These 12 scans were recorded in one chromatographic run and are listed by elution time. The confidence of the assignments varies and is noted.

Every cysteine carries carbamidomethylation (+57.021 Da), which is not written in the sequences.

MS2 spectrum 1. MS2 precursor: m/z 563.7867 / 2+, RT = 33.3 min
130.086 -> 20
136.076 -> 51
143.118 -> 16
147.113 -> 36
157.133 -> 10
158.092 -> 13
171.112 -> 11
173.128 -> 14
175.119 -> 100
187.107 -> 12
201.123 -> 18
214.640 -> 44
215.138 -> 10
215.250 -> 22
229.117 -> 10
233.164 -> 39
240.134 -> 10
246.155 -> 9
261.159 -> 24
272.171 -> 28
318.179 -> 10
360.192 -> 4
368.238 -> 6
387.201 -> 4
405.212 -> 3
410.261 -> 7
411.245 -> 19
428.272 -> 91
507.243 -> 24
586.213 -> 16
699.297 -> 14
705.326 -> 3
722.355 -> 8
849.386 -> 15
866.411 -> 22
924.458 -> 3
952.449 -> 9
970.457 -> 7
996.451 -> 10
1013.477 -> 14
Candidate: unidentified

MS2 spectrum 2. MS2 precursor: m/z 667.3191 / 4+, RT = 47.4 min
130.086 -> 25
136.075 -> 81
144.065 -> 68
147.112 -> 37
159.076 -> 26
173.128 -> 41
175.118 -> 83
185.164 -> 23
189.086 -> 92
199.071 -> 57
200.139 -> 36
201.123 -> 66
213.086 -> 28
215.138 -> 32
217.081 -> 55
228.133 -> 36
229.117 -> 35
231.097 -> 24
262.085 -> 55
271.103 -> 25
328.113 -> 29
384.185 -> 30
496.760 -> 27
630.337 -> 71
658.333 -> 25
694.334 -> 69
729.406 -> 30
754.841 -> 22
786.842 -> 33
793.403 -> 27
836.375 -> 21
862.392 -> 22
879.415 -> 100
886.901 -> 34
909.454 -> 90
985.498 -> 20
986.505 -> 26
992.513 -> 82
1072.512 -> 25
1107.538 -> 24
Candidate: DTEEEDFHVDQVTTVKVPMM(diox)KR - 0.20; alternatively DTEEEDFHVDQVTTVKVPM(diox)MKR - 0.20
The peaks do not settle the modification site.
Peak annotations for the leading candidate: 175.12 y1; 189.09 a2; 199.07 b2-H2O; 217.08 b2; 328.11 b3-H2O; 694.33 y5; 793.40 y6

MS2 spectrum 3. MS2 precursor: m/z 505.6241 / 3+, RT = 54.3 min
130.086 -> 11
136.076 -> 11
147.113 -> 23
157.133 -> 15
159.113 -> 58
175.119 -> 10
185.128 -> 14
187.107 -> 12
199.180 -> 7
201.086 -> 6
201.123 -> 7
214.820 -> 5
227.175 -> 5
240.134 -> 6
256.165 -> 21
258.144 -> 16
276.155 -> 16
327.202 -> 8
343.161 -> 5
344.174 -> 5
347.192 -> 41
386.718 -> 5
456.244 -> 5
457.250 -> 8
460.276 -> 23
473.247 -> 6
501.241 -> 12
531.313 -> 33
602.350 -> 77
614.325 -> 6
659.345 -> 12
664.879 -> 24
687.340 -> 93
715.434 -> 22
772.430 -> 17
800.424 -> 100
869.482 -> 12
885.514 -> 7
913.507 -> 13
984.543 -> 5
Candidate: KEVNDTLLVNELK - 0.60
Peak annotations: 130.09 y1-NH3; 147.11 y1; 199.18 int. LL-CO; 227.18 int. LL; 240.13 b2-H2O; 258.14 b2; 327.20 int. LVN; 343.16 int. EVN; 344.17 b6++; 456.24 int. LVNE; 457.25 b8++; 602.35 y5; 687.34 b6; 715.43 y6; 800.42 b7; 913.51 b8

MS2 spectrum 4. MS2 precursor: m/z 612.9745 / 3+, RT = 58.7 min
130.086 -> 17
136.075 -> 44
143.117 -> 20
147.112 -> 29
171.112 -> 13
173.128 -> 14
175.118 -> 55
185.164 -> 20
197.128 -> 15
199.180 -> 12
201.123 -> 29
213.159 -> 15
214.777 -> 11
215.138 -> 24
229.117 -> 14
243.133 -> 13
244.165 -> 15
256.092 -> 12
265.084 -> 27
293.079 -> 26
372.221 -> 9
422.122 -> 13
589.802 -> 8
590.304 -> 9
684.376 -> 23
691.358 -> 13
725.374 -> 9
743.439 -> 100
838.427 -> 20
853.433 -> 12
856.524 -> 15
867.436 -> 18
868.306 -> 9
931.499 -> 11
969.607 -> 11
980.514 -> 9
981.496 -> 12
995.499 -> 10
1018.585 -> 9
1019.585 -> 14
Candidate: M(diox)EEVEAM(ox)LLPETLKR - 0.35
Peak annotations: 175.12 y1; 265.08 a2; 293.08 b2; 372.22 y6++; 422.12 b3; 743.44 y6; 856.52 y7; 868.31 b7; 969.61 y8

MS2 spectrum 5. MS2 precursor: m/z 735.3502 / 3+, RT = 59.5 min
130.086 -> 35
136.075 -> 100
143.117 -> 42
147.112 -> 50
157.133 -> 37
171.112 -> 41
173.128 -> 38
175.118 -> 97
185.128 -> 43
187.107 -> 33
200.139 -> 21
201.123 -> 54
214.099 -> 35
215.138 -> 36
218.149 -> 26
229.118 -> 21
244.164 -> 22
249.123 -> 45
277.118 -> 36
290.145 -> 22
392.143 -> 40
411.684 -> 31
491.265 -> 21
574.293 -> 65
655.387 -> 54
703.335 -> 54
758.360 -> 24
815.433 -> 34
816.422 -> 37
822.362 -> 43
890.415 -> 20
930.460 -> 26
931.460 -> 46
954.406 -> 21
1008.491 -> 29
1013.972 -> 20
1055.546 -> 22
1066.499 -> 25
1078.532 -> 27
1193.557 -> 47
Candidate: LGM(ox)DGYRGISLANWM(diox)CLAK - 0.25; alternatively LGM(ox)DGYRGISLANW(diox)MCLAK - 0.15
The peaks do not settle the modification site.
Peak annotations for the leading candidate: 130.09 y1-NH3; 136.08 imm. Y; 143.12 a2; 147.11 y1; 171.11 b2; 200.14 y2-H2O; 201.12 y2-NH3; 218.15 y2; 491.27 y4; 954.41 y7; 1066.50 b10

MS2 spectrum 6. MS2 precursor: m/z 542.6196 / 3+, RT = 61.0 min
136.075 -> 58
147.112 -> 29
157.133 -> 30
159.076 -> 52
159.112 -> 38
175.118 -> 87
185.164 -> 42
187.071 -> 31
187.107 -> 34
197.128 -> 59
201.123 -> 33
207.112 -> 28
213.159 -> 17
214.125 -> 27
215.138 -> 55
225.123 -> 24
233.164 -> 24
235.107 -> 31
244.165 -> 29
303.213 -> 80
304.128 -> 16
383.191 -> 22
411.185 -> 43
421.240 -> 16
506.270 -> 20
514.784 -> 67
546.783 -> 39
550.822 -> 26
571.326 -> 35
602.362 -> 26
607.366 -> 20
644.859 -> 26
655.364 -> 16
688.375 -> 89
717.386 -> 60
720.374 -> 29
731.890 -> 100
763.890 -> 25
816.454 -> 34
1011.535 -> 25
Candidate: VSSFLPW(diox)IRTTMR - 0.20; alternatively VSSFLPWIRTTM(diox)R - 0.15
The peaks do not settle the modification site.
Peak annotations for the leading candidate: 159.11 a2; 175.12 y1; 187.11 b2; 546.78 y8++; 720.37 y11++; 763.89 y12++

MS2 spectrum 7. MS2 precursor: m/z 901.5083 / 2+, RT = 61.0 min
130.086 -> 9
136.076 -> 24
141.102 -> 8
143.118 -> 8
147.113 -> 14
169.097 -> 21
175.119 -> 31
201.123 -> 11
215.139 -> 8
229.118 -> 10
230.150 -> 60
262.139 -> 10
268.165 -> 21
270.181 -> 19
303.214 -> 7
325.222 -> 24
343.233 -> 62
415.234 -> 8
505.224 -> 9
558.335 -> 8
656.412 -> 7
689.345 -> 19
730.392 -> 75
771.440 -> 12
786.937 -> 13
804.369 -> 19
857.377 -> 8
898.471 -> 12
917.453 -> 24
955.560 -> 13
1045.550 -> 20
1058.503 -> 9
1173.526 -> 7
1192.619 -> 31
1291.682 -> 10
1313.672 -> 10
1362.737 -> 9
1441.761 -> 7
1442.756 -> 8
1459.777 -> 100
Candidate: TKIPAVFKIDALNEN(deam)K - 0.98
Modified residues: deamidation on N15
Mass error: +1.9 ppm
Residues whose order the peaks leave open: T1-K2, P4-A5, A11-L12, N13-E14
Peak annotations: 130.09 y1-NH3; 141.10 int. PA-CO; 147.11 y1; 169.10 int. PA; 201.12 int. ID-CO; 229.12 int. ID; 230.15 b2; 262.14 y2; 268.17 int. PAV; 325.22 b3-H2O; 343.23 b3; 415.23 int. PAVF; 505.22 y4; 656.41 int. PAVFKI; 689.35 y6; 730.39 y13++; 786.94 y14++; 804.37 y7; 917.45 y8; 1045.55 y9; 1192.62 y10; 1291.68 y11; 1441.76 y13-H2O; 1442.76 y13-NH3; 1459.78 y13

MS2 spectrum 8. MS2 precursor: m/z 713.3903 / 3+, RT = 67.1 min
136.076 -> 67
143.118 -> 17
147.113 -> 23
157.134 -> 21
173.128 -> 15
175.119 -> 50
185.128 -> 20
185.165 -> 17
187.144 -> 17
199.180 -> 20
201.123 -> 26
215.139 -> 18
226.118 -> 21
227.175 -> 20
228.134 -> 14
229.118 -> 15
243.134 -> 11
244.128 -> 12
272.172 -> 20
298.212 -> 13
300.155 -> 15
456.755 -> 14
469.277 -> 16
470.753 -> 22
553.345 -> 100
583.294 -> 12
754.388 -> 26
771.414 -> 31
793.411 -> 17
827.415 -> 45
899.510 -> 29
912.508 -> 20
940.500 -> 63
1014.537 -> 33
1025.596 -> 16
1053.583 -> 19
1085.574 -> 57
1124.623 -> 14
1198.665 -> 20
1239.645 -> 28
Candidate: GSRPQGPFLIADKW(diox)PALPR - 0.90
Modified residues: dioxidation on W14
Mass error: +2.7 ppm
Residues whose order the peaks leave open: G1-G6, P7-F8, P15-L17
Peak annotations: 157.13 int. IA-CO; 175.12 y1; 185.13 int. IA; 199.18 int. LI-CO; 226.12 int. PQ; 227.18 int. LI; 244.13 int. DK; 272.17 y2; 298.21 int. LIA; 300.16 int. IAD; 470.75 b9++; 553.35 y5; 583.29 b6; 754.39 y6-NH3; 771.41 y6; 793.41 b14++; 827.42 b8; 899.51 y7; 912.51 a9; 940.50 b9; 1014.54 y8; 1053.58 b10; 1085.57 y9; 1124.62 b11; 1198.67 y10; 1239.65 b12

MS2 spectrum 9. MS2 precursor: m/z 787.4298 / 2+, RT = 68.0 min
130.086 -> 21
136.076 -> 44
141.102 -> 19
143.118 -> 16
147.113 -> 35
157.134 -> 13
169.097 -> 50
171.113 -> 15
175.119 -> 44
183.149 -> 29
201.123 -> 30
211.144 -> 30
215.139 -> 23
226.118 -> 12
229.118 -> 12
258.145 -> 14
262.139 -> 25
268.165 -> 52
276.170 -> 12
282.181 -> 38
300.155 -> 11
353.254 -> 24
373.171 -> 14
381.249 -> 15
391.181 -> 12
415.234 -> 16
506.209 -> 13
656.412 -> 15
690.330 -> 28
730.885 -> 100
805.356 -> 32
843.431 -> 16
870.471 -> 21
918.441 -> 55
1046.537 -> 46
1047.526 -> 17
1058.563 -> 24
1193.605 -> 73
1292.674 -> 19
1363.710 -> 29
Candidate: IPAVFKIDALN(deam)EN(deam)K - 0.99
Modified residues: deamidation on N11 and deamidation on N13
Mass error: +3.3 ppm
Residues whose order the peaks leave open: A9-L10
Peak annotations: 130.09 y1-NH3; 141.10 int. PA-CO; 143.12 int. AV-CO; 147.11 y1; 169.10 int. PA; 171.11 int. AV; 183.15 a2; 201.12 int. ID-CO; 211.14 b2; 229.12 int. ID; 262.14 y2; 268.17 int. PAV; 276.17 int. FK; 282.18 b3; 300.16 int. IDA; 353.25 a4; 373.17 y3-H2O; 381.25 b4; 391.18 y3; 415.23 int. PAVF; 506.21 y4; 656.41 b6; 690.33 y6; 730.89 y13++; 805.36 y7; 918.44 y8; 1046.54 y9; 1193.61 y10; 1292.67 y11; 1363.71 y12

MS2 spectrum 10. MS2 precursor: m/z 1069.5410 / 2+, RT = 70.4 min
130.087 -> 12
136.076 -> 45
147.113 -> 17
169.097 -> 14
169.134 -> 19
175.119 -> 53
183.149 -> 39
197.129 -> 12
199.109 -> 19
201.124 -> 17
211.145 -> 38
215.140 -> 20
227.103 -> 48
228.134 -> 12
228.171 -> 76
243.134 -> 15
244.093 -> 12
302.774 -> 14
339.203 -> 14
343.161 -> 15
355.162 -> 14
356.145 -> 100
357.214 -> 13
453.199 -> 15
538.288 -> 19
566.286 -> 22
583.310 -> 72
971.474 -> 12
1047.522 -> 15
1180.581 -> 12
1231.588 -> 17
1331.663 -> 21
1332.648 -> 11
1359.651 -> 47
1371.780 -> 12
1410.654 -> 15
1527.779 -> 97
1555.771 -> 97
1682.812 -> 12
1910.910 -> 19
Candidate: IGRFGYGYGPYQPVPEQPL - 0.90
Modified residues: none
Mass error: +2.0 ppm
Residues whose order the peaks leave open: I1-G9, P10-Y11, P13-V14, P15-E16, Q17-L19
Peak annotations: 136.08 imm. Y; 211.15 y2-H2O; 339.20 y3-H2O; 355.16 int. PEQ; 357.21 y3; 566.29 y5-NH3; 583.31 y5; 971.47 b9; 1231.59 b11; 1331.66 a12; 1359.65 b12; 1527.78 a14; 1555.77 b14

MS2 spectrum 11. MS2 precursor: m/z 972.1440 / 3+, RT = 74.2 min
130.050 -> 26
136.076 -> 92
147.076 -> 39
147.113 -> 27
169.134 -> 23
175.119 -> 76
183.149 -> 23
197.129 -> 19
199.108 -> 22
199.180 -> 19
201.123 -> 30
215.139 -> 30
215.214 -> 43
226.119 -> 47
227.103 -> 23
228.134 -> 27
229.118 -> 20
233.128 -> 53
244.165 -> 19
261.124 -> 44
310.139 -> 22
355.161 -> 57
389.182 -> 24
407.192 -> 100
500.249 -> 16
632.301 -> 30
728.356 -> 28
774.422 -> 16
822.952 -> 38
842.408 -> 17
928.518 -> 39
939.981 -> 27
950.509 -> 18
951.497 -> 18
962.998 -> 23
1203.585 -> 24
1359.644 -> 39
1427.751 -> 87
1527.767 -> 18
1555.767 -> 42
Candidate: IGRFGYGYGPYQPVPEQPLYPQPYQ - 0.90
Modified residues: none
Mass error: -0.8 ppm
Residues whose order the peaks leave open: I1-Q12, P13-V14, P15-Y20, P21-Q22
Peak annotations: 130.05 y1-NH3; 136.08 imm. Y; 147.08 y1; 310.14 y2; 355.16 int. PEQ; 389.18 y3-H2O; 407.19 y3; 632.30 y5; 728.36 int. PEQPLY; 1359.64 b12; 1527.77 a14; 1555.77 b14

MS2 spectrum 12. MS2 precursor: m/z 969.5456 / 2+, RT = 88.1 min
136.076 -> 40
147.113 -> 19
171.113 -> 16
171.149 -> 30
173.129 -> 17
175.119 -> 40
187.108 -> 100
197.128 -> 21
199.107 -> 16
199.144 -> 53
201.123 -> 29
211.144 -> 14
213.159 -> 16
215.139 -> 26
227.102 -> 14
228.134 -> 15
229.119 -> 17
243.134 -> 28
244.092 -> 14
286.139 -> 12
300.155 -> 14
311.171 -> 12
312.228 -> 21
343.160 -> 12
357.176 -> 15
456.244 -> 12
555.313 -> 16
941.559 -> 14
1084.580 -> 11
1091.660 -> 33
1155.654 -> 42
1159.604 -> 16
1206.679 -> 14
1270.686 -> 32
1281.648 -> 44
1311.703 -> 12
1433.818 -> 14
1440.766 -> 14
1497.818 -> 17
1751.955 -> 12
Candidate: VVLEGGIDPILRGLM(ox)ATPA - 0.75; alternatively VVLEGGIDP(ox)ILRGLMATPA - 0.15
The peaks do not settle the modification site.
Peak annotations for the leading candidate: 171.15 a2; 187.11 y2; 199.14 b2; 228.13 int. GGI; 244.09 int. EGG; 286.14 int. GID; 300.16 int. LEG; 312.23 b3; 343.16 int. GGID; 357.18 int. LEGG; 555.31 b6; 1091.66 y11-CH4SO; 1155.65 y11; 1206.68 y12-CH4SO; 1270.69 y12; 1433.82 y15-CH4SO; 1497.82 y15; 1751.96 b17

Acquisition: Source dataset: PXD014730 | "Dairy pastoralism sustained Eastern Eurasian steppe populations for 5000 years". The material is from Homo sapiens. Ancient dental calculus from individuals at archaeological sites in the Eastern Eurasian steppe was analysed by shotgun proteomics to detect dietary milk proteins. The aim was to date the onset of ruminant and horse dairying across about 5000 years. Sample conditions: material: dental calculus; extract: demineralized, SP3 protein extraction. Digestion: trypsin. Mass spectrometer: Q Exactive.